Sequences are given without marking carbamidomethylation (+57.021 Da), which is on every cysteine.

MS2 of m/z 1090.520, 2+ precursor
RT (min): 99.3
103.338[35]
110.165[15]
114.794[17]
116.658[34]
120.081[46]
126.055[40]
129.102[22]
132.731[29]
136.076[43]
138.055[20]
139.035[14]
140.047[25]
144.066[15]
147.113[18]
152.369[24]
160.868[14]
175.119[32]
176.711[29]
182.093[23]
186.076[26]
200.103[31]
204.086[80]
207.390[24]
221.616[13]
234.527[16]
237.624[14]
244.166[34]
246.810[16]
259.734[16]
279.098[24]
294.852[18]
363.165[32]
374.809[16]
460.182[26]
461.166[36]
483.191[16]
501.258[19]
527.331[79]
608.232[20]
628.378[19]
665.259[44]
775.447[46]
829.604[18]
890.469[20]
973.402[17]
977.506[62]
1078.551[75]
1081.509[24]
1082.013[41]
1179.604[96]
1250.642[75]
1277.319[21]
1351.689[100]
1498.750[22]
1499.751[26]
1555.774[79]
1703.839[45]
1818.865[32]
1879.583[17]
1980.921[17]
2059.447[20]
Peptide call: QAYDFGFTATTSDFTPAALR
P(correct): 0.99
PTMs: none
Chemical formula: C99H142N24O32
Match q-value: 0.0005
Neutral mass: 2179.025 Da
Order not fixed by the main ion series: Q1-A2, D4-F5, P16-L19
Marked peaks: 175.119 (y1); 527.331 (y5); 628.378 (y6); 775.447 (y7); 890.469 (y8); 977.506 (y9); 1078.551 (y10); 1179.604 (y11); 1250.642 (y12); 1351.689 (y13); 1498.750 (y14); 1555.774 (y15); 1980.921 (y18); 200.103 (b2); 363.165 (b3); 182.093 (b2-H2O); 460.182 (b4-H2O); 461.166 (b4-NH3); 608.232 (b5-NH3); 665.259 (b6-NH3); 1081.509 (parent-H2O++); 1082.013 (parent-NH3++); 279.098 (YD internal); 483.191 (YDFG internal); 120.081 (imm(F)); 136.076 (imm(Y)); 1499.751 (y14 13C)

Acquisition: Protease for the digest: trypsin. The spectra were recorded on Q Exactive HF.